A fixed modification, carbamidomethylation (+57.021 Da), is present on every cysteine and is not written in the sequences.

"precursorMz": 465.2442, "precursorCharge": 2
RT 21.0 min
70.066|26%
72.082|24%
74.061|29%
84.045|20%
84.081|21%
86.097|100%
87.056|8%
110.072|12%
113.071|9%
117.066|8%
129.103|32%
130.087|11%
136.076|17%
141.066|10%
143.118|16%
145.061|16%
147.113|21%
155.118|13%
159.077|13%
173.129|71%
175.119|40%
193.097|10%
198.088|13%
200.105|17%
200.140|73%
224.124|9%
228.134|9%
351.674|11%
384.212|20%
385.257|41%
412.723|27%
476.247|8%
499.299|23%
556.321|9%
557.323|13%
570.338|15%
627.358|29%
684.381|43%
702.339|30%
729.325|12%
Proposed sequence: SGTGGANPLR
How sure: 0.99
PTMs: none | Elemental formula: C37H64N14O14 | Theoretical neutral mass: 928.4726 Da | Precursor mass error: +1.3 ppm
Peak identities: 175.119 y1; 385.257 y3; 499.299 y4; 570.338 y5; 627.358 y6; 684.381 y7; 145.061 b2; 384.212 y8-H2O(2+); 412.723 y9-H2O(2+); 117.066 a2; 141.066 GT-H2O internal; 159.077 GT internal; 70.066 immonium P; 74.061 immonium T; 86.097 immonium L/I; 87.056 immonium N

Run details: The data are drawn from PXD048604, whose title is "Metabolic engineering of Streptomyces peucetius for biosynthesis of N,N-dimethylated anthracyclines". Sampled organism(s): Streptomyces peucetius subsp. caesius. Cleaved with trypsin. The fragmentation method was HCD, and the measurements were made on Q Exactive HF.